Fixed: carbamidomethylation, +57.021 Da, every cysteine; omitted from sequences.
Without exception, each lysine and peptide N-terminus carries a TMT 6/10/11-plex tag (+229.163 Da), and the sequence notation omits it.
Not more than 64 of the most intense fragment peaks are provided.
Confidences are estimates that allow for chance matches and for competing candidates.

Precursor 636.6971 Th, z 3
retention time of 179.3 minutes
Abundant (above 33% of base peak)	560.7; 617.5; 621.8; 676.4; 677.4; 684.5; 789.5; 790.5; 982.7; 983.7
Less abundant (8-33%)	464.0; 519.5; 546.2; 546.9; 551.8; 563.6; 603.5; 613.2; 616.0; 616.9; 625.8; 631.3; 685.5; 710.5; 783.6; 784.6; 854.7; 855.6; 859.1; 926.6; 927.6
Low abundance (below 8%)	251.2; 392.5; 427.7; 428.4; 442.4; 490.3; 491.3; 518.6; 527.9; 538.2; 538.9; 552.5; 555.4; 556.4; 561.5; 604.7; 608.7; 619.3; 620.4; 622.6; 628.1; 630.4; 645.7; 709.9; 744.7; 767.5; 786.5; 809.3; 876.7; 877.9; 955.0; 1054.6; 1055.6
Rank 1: LVLEVAQHLGES[+27.9949]TVR
Probability: 0.70
Lower-ranked matches: LVLEVAQHLGEST[+27.9949]VR (prob. 0.20)
The doubt is over which residue is modified.
Organism: Homo sapiens
Neutral mass: 1907.069 Da
Fragment matches (best match): b2 442.4, y8^2+ 464.0, y4 490.3, y4 M+1 491.3, y9^2+ 527.9, b3 555.4, b8^2+ 560.7, y10^2+ 563.6, y11^2+ 613.2, b9^2+ 616.9, y5 619.3, y5 M+1 620.4, b10^2+ 645.7, y6 676.4, b4 684.5, b4 M+1 685.5, b12^2+ 767.5, b5 or y14^2+ 783.6, y7 789.5, b6 854.7, y8 926.6, b7 982.7, y9 1054.6

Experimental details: Sample from Homo sapiens. The sample: run type: fraction series; strain: Jurkat; material: cells; health: T-cell acute lymphoblastic leukemia cell line; time: 4 hours; tmt channels: vehicle (DMSO) x3, ALV1 1 µM, ALV2 1 µM; fraction: 12. Enzymatic digestion was performed using trypsin. Mass spectrometer: Orbitrap Fusion Lumos. Fragmentation method: CID. The fragment scans are low resolution (about ±0.5 m/z).